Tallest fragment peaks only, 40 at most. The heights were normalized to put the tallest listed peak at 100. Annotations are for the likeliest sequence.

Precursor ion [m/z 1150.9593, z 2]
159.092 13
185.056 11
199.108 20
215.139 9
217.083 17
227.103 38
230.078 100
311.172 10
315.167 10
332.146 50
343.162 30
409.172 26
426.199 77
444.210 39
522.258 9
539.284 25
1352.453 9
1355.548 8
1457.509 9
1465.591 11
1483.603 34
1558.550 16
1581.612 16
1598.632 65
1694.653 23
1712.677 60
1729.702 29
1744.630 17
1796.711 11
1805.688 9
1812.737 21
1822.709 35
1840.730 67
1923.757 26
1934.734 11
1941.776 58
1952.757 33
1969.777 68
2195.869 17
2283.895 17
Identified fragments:
332.15 → y3+ +PES
1457.51 → y12+
1558.55 → y13+ +T
1744.63 → y14+ +W
230.08 → b2+ +DN
343.16 → b3+ +L
444.21 → b4+ +T
1355.55 → b11+
1483.60 → b12+ +Q
1598.63 → b13+ +D
1712.68 → b14+ +N
1840.73 → b15+ +Q
1969.78 → b16+ +E
2195.87 → b18+ +PE
217.08 → y2-H2O+
1352.45 → y11-H2O+
426.20 → b4-H2O+
539.28 → b5-H2O+
1465.59 → b12-H2O+
1581.61 → b13-NH3+
1694.65 → b14-H2O+
1822.71 → b15-H2O+
1952.76 → b16-NH3+
315.17 → a3+
1812.74 → a15+
1941.78 → a16+
199.11 → internal EP-CO
215.14 → internal LT
227.10 → internal EP
159.09 → imm W
Peptide candidates:
1) DNLTLWTSEQEQDNQEPES, carrying a calcium ion in place of two protons (+37.947 Da) at an undetermined site: 90%
Species: Exaiptasia diaphana
Neutral mass: 2299.904 Da

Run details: Sample origin: Exaiptasia diaphana. Sample details: material: whole anemones; extract: TiO2 phosphopeptide enrichment after high pH fractionation. Proteins were cut into peptides with trypsin. Fragment m/z values are singly charged equivalents where a charge could be assigned, and as recorded otherwise.